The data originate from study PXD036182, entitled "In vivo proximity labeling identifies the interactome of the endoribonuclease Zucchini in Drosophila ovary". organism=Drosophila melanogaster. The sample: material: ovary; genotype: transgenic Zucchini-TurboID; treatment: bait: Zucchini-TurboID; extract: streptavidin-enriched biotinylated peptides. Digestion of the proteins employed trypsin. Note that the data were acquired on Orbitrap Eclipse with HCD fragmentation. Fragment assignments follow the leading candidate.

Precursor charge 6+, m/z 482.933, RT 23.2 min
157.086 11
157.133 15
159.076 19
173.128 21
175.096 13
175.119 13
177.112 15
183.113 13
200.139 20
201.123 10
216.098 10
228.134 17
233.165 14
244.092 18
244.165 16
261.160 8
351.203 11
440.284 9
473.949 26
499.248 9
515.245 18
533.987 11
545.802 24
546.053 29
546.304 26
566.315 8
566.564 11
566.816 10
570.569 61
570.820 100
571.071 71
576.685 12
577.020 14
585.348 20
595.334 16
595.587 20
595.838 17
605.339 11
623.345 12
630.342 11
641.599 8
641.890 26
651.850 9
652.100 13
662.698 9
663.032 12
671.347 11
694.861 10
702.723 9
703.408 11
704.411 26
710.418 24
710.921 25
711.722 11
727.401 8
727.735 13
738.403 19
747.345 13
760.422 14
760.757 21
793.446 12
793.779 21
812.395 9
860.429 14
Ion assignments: 351.203 = y3; 585.348 = y10++; 641.890 = y11++; 710.418 = y12++; 473.949 = y12+++; 727.401 = y18+++; 760.422 = y19+++; 793.446 = y20+++; 159.076 = b2; 515.245 = b5; 244.165 = a3; 710.921 = y12++ isotope; 727.735 = y18+++ isotope; 760.757 = y19+++ isotope; 793.779 = y20+++ isotope
Match: SAINEVVTREC(cam)TIHLAKRVHNIGFK
Estimated confidence: 90%
Next best: none close
PTMs: carbamidomethylation on C11 | Chemical formula: C126H210N40O36S | Cleavages seen: 8 of 24 | Taxon: Drosophila melanogaster | Order taken from the database: S1-A2, I3-E5, T8-I13, A16-I22, G23-K25